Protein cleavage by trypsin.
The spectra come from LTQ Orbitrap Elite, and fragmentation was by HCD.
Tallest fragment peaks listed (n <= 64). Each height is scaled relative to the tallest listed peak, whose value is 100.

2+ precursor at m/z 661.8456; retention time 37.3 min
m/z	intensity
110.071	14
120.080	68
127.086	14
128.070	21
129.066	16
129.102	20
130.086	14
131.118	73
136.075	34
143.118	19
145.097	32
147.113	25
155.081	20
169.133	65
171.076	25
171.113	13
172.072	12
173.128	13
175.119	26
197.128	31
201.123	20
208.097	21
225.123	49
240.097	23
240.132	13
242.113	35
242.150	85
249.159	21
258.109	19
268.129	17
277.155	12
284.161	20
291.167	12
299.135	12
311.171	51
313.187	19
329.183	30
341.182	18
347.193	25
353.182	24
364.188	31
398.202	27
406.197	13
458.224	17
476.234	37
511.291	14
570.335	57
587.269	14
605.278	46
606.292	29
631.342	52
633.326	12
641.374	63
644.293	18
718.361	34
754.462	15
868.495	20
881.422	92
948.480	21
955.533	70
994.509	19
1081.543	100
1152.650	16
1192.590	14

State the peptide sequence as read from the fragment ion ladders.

The 2+ precursor at m/z 661.8456 corresponds to a neutral mass of 1321.677 Da.

From a start of water plus a proton (19.018), the y ions read from the C-terminal end:
y1 147.113: +128.095 = K
y3 347.193: +200.080 = a gap that could be A + E
y4 476.234: +129.041 = E
y5 605.278: +129.044 = E
y6 718.361: +113.083 = L/I
y7 881.422: +163.061 = Y
y8 994.509: +113.087 = L/I
y9 1081.543: +87.034 = S
Delta (MH+ - last y): 241.14 = a gap that could be L/I + Q

Series: b; read from: N-terminus; start: a proton (1.007):
b2 242.150: +241.143 = a gap that could be L/I + Q
b3 329.183: +87.033 = S

What the steps support is (241.143 Da)SLYLEE(200.080 Da)K; they leave the rest open. L is written for L/I.

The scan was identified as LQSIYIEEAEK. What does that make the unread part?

LQ weighs 241.143, for the gap of 241.143.
AE weighs 200.080, for the gap of 200.080.
Total: 1321.677 Da calculated, 1321.677 Da from the precursor.

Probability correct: 99%
Ion assignments: 129.102 (y1-H2O+) | 130.086 (y1-NH3+) | 136.075 (Imm-Y) | 147.113 (y1+) | 225.123 (b2-NH3+) | 242.150 (b2+) | 311.171 (b3-H2O+) | 329.183 (b3+) | 347.193 (y3+) | 364.188 (SIY internal) | 406.197 (YIE internal) | 458.224 (y4-H2O+) | 476.234 (y4+) | 587.269 (y5-H2O+) | 605.278 (y5+) | 718.361 (y6+) | 881.422 (y7+) | 994.509 (y8+) | 1081.543 (y9+)